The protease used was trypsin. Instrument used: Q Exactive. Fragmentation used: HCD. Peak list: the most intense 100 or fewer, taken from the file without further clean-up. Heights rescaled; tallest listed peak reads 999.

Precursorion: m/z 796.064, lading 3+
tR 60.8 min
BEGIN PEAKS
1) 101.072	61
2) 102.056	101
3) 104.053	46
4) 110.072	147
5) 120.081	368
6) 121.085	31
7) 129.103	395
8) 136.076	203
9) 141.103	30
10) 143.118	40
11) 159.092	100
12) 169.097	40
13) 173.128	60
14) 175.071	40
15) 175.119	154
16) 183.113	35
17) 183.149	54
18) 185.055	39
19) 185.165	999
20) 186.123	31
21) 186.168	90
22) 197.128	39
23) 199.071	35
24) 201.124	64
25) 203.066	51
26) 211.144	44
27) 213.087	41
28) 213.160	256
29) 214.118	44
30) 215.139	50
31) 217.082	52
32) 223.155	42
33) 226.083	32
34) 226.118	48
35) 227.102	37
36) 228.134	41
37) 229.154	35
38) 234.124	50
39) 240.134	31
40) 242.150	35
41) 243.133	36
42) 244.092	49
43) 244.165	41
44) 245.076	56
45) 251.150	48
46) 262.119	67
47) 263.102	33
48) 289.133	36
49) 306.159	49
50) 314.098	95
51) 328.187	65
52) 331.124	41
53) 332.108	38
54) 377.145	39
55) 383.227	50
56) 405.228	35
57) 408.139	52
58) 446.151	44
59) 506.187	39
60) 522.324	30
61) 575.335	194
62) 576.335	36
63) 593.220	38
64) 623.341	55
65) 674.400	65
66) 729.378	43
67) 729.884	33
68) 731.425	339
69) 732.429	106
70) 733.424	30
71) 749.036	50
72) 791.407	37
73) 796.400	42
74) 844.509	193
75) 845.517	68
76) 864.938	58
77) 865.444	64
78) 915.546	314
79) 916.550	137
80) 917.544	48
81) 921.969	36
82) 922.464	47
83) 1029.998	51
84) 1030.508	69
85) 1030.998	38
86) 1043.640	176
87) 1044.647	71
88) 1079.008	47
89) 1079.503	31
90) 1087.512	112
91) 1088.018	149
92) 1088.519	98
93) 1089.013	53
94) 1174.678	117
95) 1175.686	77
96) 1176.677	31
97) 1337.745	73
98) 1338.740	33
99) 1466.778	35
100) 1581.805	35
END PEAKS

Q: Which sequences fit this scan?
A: LVDSENFDEYMKALGVGLVMR
Estimated probability: 99%

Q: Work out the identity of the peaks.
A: 175.119 -> y1, 306.159 -> y2, 405.228 -> y3, 575.335 -> y5, 674.400 -> y6, 731.425 -> y7, 844.509 -> y8, 915.546 -> y9, 1043.640 -> y10, 522.324 -> y10 2+, 1174.678 -> y11, 1337.745 -> y12, 1466.778 -> y13, 1581.805 -> y14, 791.407 -> y14 2+, 864.938 -> y15 2+, 921.969 -> y16 2+, 1029.998 -> y18 2+, 1087.512 -> y19 2+, 213.160 -> b2, 328.187 -> b3, 289.133 -> y2-NH3, 251.150 -> y4-NH3 2+, 1079.008 -> y19-NH3 2+, 185.165 -> a2, 175.071 -> DS-CO internal, 185.055 -> DS-H2O internal, 199.071 -> SE-H2O internal, 203.066 -> DS internal, 214.118 -> GVG internal, 217.082 -> SE internal, 226.083 -> EN-H2O internal, 234.124 -> NF-CO internal, 242.150 -> ALG internal, 244.092 -> EN internal, 245.076 -> DE internal, 262.119 -> NF internal, 263.102 -> FD internal, 314.098 -> DSE-H2O internal, 331.124 -> SEN internal, 332.108 -> DSE internal, 377.145 -> NFD internal, 408.139 -> DEY internal, 446.151 -> DSEN internal, 506.187 -> ENFD internal, 102.056 -> immonium E, 104.053 -> immonium M, 120.081 -> immonium F, 136.076 -> immonium Y, 121.085 -> immonium F isotope, 186.168 -> a2 isotope, 576.335 -> y5 isotope, 732.429 -> y7 isotope, 845.517 -> y8 isotope, 865.444 -> y15 2+ isotope, 916.550 -> y9 isotope, 922.464 -> y16 2+ isotope, 1030.508 -> y18 2+ isotope, 1044.647 -> y10 isotope, 1079.503 -> y19-NH3 2+ isotope, 1088.018 -> y19 2+ isotope, 1088.519 -> y19 2+ 2nd isotope, 1089.013 -> y19 2+ 3rd isotope, 1175.686 -> y11 isotope, 1338.740 -> y12 isotope

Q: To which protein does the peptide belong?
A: FABP domain-containing protein (A0A1I8IW94), residues 201 to 221; number of other genes with the same peptide: 1.